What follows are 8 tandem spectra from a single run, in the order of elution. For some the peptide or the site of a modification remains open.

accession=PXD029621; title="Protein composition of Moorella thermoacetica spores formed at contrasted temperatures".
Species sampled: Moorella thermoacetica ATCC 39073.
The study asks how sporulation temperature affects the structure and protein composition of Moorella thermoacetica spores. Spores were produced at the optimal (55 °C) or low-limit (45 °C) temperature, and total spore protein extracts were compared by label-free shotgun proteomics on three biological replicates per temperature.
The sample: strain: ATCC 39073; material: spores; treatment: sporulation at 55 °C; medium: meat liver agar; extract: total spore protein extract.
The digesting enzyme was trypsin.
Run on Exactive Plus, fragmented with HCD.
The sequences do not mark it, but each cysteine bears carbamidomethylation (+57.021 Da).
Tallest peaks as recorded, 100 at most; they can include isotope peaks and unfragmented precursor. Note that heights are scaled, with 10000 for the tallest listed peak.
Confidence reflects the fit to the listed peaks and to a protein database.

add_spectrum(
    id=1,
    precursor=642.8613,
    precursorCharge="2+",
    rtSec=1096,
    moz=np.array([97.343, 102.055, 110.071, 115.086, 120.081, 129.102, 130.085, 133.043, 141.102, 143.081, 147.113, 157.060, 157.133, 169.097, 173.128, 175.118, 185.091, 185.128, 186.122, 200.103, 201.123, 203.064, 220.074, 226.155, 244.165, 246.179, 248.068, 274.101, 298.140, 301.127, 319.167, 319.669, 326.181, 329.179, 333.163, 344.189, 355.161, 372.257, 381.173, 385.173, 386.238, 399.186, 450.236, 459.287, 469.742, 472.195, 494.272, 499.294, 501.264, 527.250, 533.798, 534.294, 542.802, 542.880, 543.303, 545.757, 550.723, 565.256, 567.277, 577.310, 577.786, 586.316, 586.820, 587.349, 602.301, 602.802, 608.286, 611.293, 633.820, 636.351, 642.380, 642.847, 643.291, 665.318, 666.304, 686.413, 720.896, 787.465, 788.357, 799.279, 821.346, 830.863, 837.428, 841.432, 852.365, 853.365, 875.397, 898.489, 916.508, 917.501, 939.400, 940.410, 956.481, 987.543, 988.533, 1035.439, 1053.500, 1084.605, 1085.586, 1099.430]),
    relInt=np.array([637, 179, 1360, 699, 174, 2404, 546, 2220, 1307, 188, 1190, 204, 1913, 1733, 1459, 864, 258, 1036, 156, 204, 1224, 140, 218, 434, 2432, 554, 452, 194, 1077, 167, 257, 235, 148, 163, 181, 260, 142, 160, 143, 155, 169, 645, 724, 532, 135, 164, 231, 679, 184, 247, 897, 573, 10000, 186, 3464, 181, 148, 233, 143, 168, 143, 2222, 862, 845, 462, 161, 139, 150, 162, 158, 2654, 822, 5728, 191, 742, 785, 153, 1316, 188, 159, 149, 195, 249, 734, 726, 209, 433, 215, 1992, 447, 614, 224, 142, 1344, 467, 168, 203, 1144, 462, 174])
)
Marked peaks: 147.113: y1 | 244.165: y2 | 372.257: y3 | 459.287: y4 | 587.349: y5 | 686.413: y6 | 787.465: y7 | 916.508: y8 | 987.543: y9 | 494.272: y9^2 | 1084.605: y10 | 542.802: y10^2 | 586.316: y11^2 | 201.123: b2 | 129.102: y1-H2O | 130.085: y1-NH3 | 226.155: y2-H2O | 898.489: y8-H2O | 533.798: y10-H2O^2 | 577.310: y11-H2O^2 | 173.128: a2 | 141.102: internal-PA-CO | 169.097: internal-PA | 185.091: internal-SP | 298.140: internal-PAE | 326.181: internal-QSK-H2O | 329.179: internal-TVQ | 344.189: internal-QSK | 385.173: internal-SPAE | 399.186: internal-PAET | 102.055: immonium E | 534.294: y10-H2O^2 iso1 | 543.303: y10^2 iso1 | 586.820: y11^2 iso1
Match: ISPAETVQSKPK (almost certain)

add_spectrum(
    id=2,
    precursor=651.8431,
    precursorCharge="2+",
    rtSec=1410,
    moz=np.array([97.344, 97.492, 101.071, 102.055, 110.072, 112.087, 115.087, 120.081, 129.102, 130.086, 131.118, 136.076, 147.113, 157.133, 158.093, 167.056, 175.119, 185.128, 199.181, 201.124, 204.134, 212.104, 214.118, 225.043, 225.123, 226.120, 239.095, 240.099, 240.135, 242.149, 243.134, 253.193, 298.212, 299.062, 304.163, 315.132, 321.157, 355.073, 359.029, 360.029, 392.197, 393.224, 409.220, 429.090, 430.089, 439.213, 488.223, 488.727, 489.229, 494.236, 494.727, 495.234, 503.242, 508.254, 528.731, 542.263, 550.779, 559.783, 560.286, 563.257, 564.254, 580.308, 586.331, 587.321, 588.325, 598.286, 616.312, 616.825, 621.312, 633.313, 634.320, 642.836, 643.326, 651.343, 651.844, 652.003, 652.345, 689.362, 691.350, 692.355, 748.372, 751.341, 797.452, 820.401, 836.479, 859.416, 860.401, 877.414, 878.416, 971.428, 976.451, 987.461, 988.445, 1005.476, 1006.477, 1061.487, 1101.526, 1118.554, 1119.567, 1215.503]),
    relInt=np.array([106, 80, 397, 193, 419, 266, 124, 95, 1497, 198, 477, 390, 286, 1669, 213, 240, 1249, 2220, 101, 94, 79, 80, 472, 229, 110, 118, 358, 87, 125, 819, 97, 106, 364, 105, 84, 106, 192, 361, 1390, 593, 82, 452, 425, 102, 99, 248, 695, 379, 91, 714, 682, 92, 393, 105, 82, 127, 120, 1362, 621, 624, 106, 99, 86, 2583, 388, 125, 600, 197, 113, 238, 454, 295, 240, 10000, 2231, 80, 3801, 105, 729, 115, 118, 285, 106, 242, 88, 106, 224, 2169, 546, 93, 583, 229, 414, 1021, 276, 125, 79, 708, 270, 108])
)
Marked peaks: 304.163: y2 | 563.257: y4 | 691.350: y5 | 820.401: y6 | 877.414: y7 | 439.213: y7^2 | 1005.476: y8 | 503.242: y8^2 | 1118.554: y9 | 559.783: y9^2 | 185.128: b2 | 298.212: b3 | 797.452: b8 | 488.223: y3-H2O | 859.416: y7-H2O | 860.401: y7-NH3 | 987.461: y8-H2O | 988.445: y8-NH3 | 494.236: y8-H2O^2 | 494.727: y8-NH3^2 | 1101.526: y9-NH3 | 550.779: y9-H2O^2 | 157.133: a2 | 642.836: precursor-H2O^2 | 643.326: precursor-NH3^2 | 651.844: precursor^2 | 242.149: internal-LQ | 315.132: internal-QGE | 101.071: immonium Q | 102.055: immonium E | 112.087: immonium R-NH3 | 489.229: y3-H2O iso1 | 560.286: y9^2 iso1 | 692.355: y5 iso1 | 878.416: y7 iso1 | 1006.477: y8 iso1 | 1119.567: y9 iso1
Match: ALLQGEKGW(+15.99)RE (highly likely)

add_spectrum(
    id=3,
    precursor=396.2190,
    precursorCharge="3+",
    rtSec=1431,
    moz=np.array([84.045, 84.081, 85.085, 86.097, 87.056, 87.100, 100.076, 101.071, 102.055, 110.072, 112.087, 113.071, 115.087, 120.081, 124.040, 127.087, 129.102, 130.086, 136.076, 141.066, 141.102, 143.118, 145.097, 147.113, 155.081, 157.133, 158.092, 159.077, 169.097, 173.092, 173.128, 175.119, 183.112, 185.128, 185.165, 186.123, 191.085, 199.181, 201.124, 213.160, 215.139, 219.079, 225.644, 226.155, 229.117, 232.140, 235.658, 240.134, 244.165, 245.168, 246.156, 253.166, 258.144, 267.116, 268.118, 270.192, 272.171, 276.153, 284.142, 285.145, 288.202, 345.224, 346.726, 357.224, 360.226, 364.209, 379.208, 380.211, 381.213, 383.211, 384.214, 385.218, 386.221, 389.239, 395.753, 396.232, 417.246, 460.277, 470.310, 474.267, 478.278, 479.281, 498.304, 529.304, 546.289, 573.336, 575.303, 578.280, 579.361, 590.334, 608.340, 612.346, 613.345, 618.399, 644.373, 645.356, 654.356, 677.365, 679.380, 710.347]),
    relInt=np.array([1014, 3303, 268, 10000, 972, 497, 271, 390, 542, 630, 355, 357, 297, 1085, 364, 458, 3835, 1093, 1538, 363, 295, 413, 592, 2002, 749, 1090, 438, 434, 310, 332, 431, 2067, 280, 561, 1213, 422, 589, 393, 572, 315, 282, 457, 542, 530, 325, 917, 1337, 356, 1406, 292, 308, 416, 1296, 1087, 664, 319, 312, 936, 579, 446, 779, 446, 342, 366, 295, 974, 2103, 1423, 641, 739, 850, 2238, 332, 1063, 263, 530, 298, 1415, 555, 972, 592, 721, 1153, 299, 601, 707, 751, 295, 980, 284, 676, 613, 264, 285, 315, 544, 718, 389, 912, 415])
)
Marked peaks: 147.113: y1 | 276.153: y2 | 389.239: y3 | 460.277: y4 | 575.303: y5 | 270.192: b2 | 385.218: b3 | 498.304: b4 | 612.346: b5 | 129.102: y1-H2O | 130.086: y1-NH3 | 258.144: y2-H2O | 253.166: b2-NH3 | 127.087: b2-NH3^2 | 710.347: b6-NH3 | 357.224: a3 | 470.310: a4 | 84.045: immonium E-H2O | 84.081: immonium K-NH3 | 86.097: immonium L/I | 87.056: immonium N | 102.055: immonium E | 112.087: immonium R-NH3 | 85.085: immonium K-NH3 iso1 | 87.100: immonium L/I iso1 | 386.221: b3 iso1 | 613.345: b5 iso1
Match: LRDINN(+0.98)AIEK (almost certain)

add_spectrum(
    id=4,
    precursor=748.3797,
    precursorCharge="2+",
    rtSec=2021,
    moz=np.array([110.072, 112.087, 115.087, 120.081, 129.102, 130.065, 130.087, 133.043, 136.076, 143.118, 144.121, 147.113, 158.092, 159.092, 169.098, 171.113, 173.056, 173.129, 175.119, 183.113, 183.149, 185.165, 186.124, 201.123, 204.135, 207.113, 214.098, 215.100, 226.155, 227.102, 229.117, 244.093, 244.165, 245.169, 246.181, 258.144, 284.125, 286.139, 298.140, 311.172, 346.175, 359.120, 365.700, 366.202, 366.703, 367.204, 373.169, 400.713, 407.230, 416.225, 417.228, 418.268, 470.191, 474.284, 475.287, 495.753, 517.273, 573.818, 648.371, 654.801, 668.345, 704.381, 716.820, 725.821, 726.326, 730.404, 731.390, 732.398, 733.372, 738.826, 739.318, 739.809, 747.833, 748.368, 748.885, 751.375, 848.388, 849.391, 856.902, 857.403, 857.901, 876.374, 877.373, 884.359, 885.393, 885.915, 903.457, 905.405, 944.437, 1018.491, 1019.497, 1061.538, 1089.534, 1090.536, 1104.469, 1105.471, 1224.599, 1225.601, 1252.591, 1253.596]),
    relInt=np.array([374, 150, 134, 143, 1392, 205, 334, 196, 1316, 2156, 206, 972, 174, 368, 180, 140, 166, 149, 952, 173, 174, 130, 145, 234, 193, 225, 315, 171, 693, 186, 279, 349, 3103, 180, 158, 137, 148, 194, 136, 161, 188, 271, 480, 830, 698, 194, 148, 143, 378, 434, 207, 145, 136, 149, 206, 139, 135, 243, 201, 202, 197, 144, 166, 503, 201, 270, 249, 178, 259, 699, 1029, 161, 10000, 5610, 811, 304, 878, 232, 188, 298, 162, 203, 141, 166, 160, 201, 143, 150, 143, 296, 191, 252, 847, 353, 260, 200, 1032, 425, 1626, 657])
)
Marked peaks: 147.113: y1 | 244.165: y2 | 407.230: y3 | 648.371: y6 | 573.818: y10^2 | 848.388: b7 | 905.405: b8 | 1018.491: b9 | 1089.534: b10 | 1252.591: b11 | 129.102: y1-H2O | 130.087: y1-NH3 | 226.155: y2-H2O | 207.113: a2 | 1061.538: a10 | 1224.599: a11 | 286.139: internal-N(+0.98)GI | 112.087: immonium R-NH3 | 136.076: immonium Y | 245.169: y2 iso1 | 849.391: b7 iso1 | 1019.497: b9 iso1 | 1090.536: b10 iso1 | 1225.601: a11 iso1 | 1253.596: b11 iso1
Match: AYDQVRN(+0.98)GIAYPK (almost certain)

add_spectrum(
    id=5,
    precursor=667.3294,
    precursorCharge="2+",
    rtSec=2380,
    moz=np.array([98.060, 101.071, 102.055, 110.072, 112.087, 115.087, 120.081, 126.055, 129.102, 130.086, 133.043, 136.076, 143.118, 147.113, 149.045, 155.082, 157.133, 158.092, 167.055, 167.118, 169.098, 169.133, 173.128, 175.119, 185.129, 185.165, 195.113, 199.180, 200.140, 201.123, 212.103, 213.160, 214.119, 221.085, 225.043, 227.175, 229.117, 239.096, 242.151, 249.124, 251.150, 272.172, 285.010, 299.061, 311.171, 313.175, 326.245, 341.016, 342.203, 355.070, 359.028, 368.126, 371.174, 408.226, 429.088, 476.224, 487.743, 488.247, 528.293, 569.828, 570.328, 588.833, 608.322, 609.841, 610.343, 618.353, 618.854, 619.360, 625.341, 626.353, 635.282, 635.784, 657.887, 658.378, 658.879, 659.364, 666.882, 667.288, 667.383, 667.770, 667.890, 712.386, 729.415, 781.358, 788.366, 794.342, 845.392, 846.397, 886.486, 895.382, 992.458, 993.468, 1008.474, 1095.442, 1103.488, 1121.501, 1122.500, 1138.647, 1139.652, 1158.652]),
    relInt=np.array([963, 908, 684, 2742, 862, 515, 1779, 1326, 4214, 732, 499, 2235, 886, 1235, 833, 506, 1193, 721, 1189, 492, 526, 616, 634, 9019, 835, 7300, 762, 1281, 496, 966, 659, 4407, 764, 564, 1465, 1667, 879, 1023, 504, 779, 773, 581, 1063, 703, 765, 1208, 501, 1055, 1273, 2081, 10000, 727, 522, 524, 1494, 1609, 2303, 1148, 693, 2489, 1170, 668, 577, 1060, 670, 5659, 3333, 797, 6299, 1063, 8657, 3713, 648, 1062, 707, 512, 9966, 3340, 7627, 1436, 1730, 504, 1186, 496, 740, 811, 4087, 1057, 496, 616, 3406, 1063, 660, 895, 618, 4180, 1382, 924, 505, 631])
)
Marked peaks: 175.119: y1 | 528.293: y5 | 625.341: y6 | 313.175: y6^2 | 788.366: y7 | 845.392: y8 | 992.458: y9 | 1121.501: y10 | 213.160: b2 | 342.203: b3 | 158.092: y1-NH3 | 608.322: y6-NH3 | 1103.488: y10-H2O | 185.165: a2 | 368.126: internal-FGM(+31.99) | 101.071: immonium Q | 102.055: immonium E | 112.087: immonium R-NH3 | 120.081: immonium F | 846.397: y8 iso1 | 993.468: y9 iso1 | 1122.500: y10 iso1
Match: IVEFGM(+31.99)PPAGQR (highly likely)

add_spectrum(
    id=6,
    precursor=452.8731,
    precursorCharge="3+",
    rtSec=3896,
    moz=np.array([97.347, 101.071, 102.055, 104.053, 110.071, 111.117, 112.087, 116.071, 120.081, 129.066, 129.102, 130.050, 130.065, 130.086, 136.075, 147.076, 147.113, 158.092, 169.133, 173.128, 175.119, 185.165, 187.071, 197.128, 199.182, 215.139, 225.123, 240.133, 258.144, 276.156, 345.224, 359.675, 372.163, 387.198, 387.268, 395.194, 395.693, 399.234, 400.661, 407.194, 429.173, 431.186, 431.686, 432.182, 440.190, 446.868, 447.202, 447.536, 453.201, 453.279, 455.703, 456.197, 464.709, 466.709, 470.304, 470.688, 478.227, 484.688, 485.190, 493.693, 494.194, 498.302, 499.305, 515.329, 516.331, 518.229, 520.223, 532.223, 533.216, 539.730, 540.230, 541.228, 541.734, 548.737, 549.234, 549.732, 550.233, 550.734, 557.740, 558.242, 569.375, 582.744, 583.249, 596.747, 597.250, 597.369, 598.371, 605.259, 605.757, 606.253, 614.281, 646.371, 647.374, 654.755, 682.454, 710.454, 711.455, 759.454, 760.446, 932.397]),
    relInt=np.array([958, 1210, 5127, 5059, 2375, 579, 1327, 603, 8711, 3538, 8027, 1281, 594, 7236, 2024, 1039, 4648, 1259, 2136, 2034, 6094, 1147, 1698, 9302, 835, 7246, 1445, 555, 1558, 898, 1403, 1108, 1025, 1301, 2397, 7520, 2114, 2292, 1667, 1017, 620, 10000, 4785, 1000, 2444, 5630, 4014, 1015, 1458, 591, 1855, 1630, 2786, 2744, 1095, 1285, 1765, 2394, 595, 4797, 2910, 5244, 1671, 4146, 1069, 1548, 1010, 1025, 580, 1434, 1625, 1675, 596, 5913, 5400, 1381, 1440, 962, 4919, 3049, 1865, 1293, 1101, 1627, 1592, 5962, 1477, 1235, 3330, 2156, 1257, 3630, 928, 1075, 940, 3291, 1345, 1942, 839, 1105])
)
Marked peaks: 147.113: y1 | 276.156: y2 | 407.194: y3 | 478.227: y4 | 464.709: y8^2 | 557.740: y10^2 | 372.163: y10^3 | 614.281: y11^2 | 129.102: y1-H2O | 130.086: y1-NH3 | 258.144: y2-H2O | 130.065: y2-NH3^2 | 455.703: y8-H2O^2 | 456.197: y8-NH3^2 | 520.223: y9-H2O^2 | 548.737: y10-H2O^2 | 225.123: b2-H2O | 932.397: b9-H2O | 102.055: a1 | 215.139: a2 | 446.868: precursor-H2O^3 | 104.053: immonium M | 447.202: precursor-H2O^3 iso1 | 447.536: precursor-H2O^3 iso2 | 549.234: y10-H2O^2 iso1 | 549.732: y10-H2O^2 iso2 | 550.233: y10-H2O^2 iso3 | 558.242: y10^2 iso1
Match: EIGELIADAMEK, carrying a calcium ion in place of two protons (+37.947 Da) at an undetermined site (highly likely)

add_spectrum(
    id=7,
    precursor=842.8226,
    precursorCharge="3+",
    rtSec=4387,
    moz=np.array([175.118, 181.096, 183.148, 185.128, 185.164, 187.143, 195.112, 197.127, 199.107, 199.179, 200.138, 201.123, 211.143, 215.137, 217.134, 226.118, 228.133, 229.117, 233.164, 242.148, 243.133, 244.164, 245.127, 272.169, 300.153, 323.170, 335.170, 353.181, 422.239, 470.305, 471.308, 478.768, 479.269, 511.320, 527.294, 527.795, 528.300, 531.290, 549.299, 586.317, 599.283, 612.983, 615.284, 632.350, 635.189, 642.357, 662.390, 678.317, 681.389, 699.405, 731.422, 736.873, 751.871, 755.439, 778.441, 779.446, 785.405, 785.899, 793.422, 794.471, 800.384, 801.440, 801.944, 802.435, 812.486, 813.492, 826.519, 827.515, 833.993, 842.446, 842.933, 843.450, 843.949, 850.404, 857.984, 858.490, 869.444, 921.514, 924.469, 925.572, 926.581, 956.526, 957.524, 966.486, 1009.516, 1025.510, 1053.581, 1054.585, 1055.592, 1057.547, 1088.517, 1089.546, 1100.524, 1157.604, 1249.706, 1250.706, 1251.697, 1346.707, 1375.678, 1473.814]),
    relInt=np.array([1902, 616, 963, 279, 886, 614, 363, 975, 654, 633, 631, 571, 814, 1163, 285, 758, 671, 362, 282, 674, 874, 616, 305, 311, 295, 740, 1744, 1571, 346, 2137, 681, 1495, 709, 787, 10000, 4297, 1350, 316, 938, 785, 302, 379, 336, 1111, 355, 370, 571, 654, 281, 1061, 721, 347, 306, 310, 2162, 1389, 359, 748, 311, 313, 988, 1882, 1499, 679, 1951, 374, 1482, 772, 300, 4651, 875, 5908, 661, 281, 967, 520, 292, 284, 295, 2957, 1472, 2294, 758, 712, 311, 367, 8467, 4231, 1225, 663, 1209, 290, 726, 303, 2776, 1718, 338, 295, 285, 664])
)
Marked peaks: 175.118: y1 | 632.350: y6 | 731.422: y7 | 956.526: y9 | 478.768: y9^2 | 1053.581: y10 | 527.294: y10^2 | 1249.706: y12 | 801.440: y16^2 | 857.984: y17^2 | 586.317: b5 | 699.405: b6 | 812.486: b7 | 925.572: b8 | 681.389: b6-H2O | 794.471: b7-H2O | 181.096: internal-PT-H2O | 183.148: internal-LP-CO | 185.128: internal-AL | 195.112: internal-PP | 197.127: internal-PV | 199.107: internal-PT | 200.138: internal-QV-CO | 211.143: internal-LP | 226.118: internal-PQ | 228.133: internal-QV | 242.148: internal-QI | 323.170: internal-PPQ | 353.181: internal-PGPT | 422.239: internal-VPPQ | 549.299: internal-PGPTPV | 479.269: y9^2 iso1 | 527.795: y10^2 iso1 | 528.300: y10^2 iso2 | 801.944: y16^2 iso1 | 813.492: b7 iso1 | 858.490: y17^2 iso1 | 926.581: b8 iso1 | 957.524: y9 iso1 | 1054.585: y10 iso1 | 1055.592: y10 iso2 | 1250.706: y12 iso1
Match: TDKQILLLPGPTPVPPQVALAMAR (highly likely)

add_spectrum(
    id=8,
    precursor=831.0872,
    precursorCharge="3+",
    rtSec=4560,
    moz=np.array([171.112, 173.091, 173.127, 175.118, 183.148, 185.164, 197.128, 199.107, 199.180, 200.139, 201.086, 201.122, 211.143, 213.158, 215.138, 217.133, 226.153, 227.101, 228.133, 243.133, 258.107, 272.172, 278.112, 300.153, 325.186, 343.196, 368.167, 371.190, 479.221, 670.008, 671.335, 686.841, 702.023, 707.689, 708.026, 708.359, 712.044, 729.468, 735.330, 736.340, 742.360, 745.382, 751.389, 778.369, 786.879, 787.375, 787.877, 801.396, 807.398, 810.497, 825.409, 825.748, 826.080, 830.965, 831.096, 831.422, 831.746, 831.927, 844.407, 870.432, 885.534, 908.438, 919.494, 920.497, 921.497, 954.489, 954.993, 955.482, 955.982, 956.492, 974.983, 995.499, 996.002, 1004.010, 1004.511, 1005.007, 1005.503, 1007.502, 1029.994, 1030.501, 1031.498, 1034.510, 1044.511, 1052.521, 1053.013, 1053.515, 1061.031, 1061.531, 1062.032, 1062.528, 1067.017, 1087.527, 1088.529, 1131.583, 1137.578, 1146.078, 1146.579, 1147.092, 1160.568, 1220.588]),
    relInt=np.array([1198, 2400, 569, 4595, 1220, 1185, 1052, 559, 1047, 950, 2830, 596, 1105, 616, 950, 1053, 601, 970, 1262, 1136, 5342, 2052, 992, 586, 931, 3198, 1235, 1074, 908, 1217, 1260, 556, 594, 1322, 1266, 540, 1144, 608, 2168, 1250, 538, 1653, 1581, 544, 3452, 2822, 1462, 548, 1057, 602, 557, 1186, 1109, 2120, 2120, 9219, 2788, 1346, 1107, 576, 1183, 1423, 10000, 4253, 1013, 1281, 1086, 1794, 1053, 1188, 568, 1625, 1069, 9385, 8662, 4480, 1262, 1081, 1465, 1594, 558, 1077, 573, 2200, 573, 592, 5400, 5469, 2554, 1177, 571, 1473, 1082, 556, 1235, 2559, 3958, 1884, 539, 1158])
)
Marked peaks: 175.118: y1 | 919.494: y8 | 870.432: y16^2 | 955.482: y18^2 | 1004.010: y19^2 | 1061.031: y20^2 | 745.382: y21^3 | 1146.078: y22^2 | 201.086: b2 | 258.107: b3 | 371.190: b4 | 995.499: y19-NH3^2 | 1052.521: y20-NH3^2 | 1137.578: y22-NH3^2 | 173.091: a2 | 343.196: a4 | 825.409: precursor-NH3^3 | 171.112: internal-GI | 185.164: internal-VL-CO | 200.139: internal-IN-CO | 213.158: internal-VL | 228.133: internal-IN | 300.153: internal-EGI | 325.186: internal-INP | 825.748: precursor-NH3^3 iso1 | 826.080: precursor-NH3^3 iso2 | 920.497: y8 iso1 | 921.497: y8 iso2 | 955.982: y18^2 iso1 | 956.492: y18^2 iso2 | 996.002: y19-NH3^2 iso1 | 1004.511: y19^2 iso1 | 1005.007: y19^2 iso2 | 1005.503: y19^2 iso3 | 1053.013: y20-NH3^2 iso1 | 1053.515: y20-NH3^2 iso2 | 1061.531: y20^2 iso1 | 1062.032: y20^2 iso2 | 1062.528: y20^2 iso3 | 1146.579: y22^2 iso1
Match: AEGINPGLAVVLVGEDPASQVYVR with a calcium ion in place of two protons (+37.947 Da); the site is not settled (about even)